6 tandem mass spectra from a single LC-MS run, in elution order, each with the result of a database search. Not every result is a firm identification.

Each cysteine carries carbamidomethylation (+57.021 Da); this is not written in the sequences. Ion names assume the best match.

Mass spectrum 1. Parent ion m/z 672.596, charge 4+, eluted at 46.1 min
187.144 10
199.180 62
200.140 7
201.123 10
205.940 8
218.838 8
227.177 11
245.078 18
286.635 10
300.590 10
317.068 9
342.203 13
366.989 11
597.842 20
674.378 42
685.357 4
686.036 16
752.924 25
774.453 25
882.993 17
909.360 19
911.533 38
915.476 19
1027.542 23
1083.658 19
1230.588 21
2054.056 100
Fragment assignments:
774.45,y7+
2054.06,y18+
1027.54,y18++
685.36,y18+++
227.18,b2+
342.20,b3+
199.18,a2+
201.12,VT internal
245.08,DE internal
Assignment: LIDEYPQNFM(+15.99)NIGPHKGTQIVTR (confidence 60%)
Neutral mass: 2686.355 Da

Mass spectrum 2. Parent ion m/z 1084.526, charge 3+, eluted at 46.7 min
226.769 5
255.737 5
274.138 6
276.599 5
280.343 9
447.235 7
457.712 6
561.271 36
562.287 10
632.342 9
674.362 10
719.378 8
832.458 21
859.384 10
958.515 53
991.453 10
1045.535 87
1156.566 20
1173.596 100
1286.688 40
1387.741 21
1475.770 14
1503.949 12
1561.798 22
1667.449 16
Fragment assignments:
447.24,y4+
561.27,y5+
674.36,y6+
958.52,y9+
1045.54,y10+
1173.60,y11+
1286.69,y12+
1387.74,y13+
1561.80,y15+
632.34,b5+
719.38,b6+
832.46,b7+
1156.57,y11-NH3+
Assignment: LKFNESINSSNNNNNSSTLQSGNLINNASR (confidence 90%)
Calculated mass: 3250.5563 Da; Share of listed intensity explained: 80%; Bonds covered: 12 of 29; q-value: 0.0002; Source protein: F-actin-capping protein subunit alpha (CAP01, Q5A893); Location: 190-219; Neutral mass: 3250.556 Da; Order not fixed by the main ion series: L1-E5, N8-N15, G22-L24, N27-R30

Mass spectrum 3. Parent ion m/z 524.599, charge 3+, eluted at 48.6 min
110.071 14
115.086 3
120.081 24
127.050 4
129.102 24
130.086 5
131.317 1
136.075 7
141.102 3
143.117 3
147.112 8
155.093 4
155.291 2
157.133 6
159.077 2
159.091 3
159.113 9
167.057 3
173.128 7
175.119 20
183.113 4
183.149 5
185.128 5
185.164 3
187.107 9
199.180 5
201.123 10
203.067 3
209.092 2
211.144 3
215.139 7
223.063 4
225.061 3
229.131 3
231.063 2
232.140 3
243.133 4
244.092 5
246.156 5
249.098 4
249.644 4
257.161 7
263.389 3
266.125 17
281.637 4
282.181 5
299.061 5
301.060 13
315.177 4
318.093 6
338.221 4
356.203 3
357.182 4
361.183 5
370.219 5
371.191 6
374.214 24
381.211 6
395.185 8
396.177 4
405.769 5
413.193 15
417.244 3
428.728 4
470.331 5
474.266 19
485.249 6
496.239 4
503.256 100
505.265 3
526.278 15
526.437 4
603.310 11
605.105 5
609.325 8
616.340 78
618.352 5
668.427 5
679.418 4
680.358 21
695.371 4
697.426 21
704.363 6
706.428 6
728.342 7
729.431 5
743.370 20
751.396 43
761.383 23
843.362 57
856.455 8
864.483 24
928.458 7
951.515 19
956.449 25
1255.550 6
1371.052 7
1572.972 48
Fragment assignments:
175.12,y1+
246.16,y2+
374.21,y3+
503.26,y4+
616.34,y5+
729.43,y6+
266.13,b2+
413.19,b3+
526.28,b4+
728.34,b6+
843.36,b7+
956.45,b8+
229.13,y2-NH3+
356.20,y3-H2O+
485.25,y4-H2O+
249.10,b2-NH3+
395.19,b3-H2O+
928.46,a8+
173.13,IS-CO internal
183.11,IS-H2O internal
201.12,IS internal
203.07,SD internal
215.14,LE-CO internal
231.06,DD internal
243.13,LE internal
318.09,SDD internal
371.19,LEQ internal
110.07,imm. H
120.08,imm. F
Assignment: HQFISDDLLEQAR (confidence 99%)
Calculated mass: 1570.7740 Da; Share of listed intensity explained: 47%; Bonds covered: 10 of 12; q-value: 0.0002; Source protein: Proteasome subunit alpha type (PRE10, A0A1D8PQW1); Location: 227-239; Neutral mass: 1570.775 Da; Order not fixed by the main ion series: H1-Q2, S5-D6

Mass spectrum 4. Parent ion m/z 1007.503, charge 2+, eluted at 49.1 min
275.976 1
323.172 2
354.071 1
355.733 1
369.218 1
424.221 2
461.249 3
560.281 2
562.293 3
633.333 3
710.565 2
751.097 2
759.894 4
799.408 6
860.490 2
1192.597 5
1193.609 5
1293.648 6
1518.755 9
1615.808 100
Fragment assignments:
461.25,y4+
562.29,y5+
633.33,y6+
1192.60,y11+
1293.65,y12+
1518.76,y14+
759.89,y14++
1615.81,y15+
799.41,y15-H2O++
323.17,PPQ internal
1193.61,y11+ isotope
Assignment: (+42.01)-SAPTPPQTGQFQVATSAQR (confidence 90%)
Calculated mass: 2012.9916 Da; Share of listed intensity explained: 92%; Bonds covered: 7 of 18; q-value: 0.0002; Source protein: Translocation protein SEC62 (SEC62, Q5AI21); Location: 2-20; Neutral mass: 2012.991 Da; Order not fixed by the main ion series: S1-T4, P6-Q7, G9-V13, S16-R19

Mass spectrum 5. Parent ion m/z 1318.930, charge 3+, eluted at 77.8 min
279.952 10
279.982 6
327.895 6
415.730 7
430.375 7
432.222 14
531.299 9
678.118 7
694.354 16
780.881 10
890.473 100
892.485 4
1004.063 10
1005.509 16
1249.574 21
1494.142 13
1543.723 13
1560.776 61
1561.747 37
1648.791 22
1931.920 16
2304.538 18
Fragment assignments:
432.22,y3+
531.30,y4+
694.35,y5+
890.47,y7+
1005.51,y8+
1249.57,y10+
1560.78,y13+
780.88,y13++
1543.72,y13-NH3+
Assignment: SFTPSDSSVESDEIVSENNPWSPTLEDDPVYVQER (confidence 60%)
Neutral mass: 3953.768 Da

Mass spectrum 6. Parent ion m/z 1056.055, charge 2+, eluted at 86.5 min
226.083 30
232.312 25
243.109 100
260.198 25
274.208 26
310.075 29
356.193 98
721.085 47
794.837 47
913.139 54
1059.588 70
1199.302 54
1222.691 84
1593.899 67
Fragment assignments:
260.20,y2+
1059.59,y10+
1222.69,y11+
243.11,b2+
356.19,b3+
226.08,b2-NH3+
Assignment: NQIYEQIYNVVTSGLELK (confidence 90%)
Calculated mass: 2110.0946 Da; Share of listed intensity explained: 54%; Bonds covered: 5 of 17; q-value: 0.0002; Source protein: Thioredoxin-like fold domain-containing protein (CAALFM_C401460CA, A0A1D8PLE6); Location: 133-150; Neutral mass: 2110.095 Da; Order not fixed by the main ion series: N1-Q2, Y4-I7, N9-E16, L17-K18

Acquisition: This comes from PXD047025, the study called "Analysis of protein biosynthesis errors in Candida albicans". The material is from Candida albicans. Glass-bead lysis, then 12% SDS-PAGE with 8 gel fractions per lane and in-gel tryptic digestion. C18 nanoLC with a 92 min gradient on a Q Exactive, DDA top-10 HCD. Reinjections used exclusion lists of the most abundant peptides. Recorded for this sample: strain: T0; genotype: wild type; material: cells; medium: YPD; time: exponential phase (OD 1.0-1.5). Protease used: trypsin. Spectrometer: Q Exactive.